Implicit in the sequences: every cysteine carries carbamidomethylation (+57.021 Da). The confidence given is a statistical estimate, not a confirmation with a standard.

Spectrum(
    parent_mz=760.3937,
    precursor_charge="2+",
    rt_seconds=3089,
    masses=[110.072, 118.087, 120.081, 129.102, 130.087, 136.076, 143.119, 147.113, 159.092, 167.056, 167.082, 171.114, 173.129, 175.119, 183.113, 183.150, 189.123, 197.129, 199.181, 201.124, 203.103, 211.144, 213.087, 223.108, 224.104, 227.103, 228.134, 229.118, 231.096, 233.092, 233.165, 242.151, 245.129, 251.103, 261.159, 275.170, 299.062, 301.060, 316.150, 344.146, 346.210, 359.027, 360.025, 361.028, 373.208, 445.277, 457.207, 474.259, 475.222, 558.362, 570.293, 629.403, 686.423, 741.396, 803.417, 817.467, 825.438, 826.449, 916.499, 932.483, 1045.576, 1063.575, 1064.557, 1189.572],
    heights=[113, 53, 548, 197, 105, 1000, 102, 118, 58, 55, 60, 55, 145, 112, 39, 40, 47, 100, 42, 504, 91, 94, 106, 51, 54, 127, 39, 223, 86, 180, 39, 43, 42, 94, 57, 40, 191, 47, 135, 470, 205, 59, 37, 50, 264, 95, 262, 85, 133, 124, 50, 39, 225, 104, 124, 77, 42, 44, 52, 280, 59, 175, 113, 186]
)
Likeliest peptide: [Gln->pyro-Glu]-QIYSLDMGALVAGAK
Estimated confidence: 0.99
Theoretical neutral mass: 1518.7752 Da; Precursor mass error: -1.6 ppm; Backbone bonds with an ion: 10 of 14; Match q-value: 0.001; Observed mass: 1518.773 Da; Residues whose order the peaks leave open: Q1-S4, G13-A14
Fragment ions:
136.076: Y immonium
201.124: y2-NH3
932.483: y10
457.207: b4-H2O
686.423: y8
346.210: y4
129.102: y1-H2O
316.150: internal SLD
475.222: b4
558.362: y6
147.113: y1
130.087: y1-NH3
197.129: a2
445.277: y5
817.467: y9
1045.576: y11
570.293: b5-H2O
242.151: internal GAL
275.170: y3
228.134: internal VAG
629.403: y7

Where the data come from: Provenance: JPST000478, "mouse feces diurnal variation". Experimental condition: organism: Mus musculus; material: feces. The digestion used trypsin. Instrument = Q Exactive.